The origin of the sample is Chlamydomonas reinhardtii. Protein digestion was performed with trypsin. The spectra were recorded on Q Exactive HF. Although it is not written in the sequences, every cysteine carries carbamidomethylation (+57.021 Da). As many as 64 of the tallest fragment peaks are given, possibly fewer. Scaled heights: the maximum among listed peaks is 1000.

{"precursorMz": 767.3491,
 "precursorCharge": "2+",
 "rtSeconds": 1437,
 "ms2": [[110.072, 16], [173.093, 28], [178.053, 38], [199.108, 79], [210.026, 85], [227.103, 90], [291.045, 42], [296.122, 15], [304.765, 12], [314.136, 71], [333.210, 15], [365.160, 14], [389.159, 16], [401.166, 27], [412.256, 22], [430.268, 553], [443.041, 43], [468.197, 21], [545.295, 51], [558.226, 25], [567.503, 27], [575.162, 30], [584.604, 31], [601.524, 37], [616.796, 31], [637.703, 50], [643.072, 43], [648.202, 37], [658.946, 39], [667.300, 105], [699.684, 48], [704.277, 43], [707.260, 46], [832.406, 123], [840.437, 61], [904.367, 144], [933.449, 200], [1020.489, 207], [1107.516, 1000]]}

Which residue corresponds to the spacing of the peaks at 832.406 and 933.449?
For a gap of 101.043, the match is threonine (T), with residue mass 101.048.

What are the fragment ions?
333.210 → y3 +SVK
430.268 → y4 +P
545.295 → y5 +D
832.406 → y8 +SAE
933.449 → y9 +T
1020.489 → y10 +S
1107.516 → y11 +S
667.300 → y13 2+ +PE
412.256 → y4-H2O
173.093 → a2
199.108 → int(EP-CO)
227.103 → int(EP)
296.122 → int(PES-H2O)
314.136 → int(PES)
401.166 → int(PESS)

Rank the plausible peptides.
AEPESSTSAEDPSVK
Probability correct: 0.99
Also possible: nothing close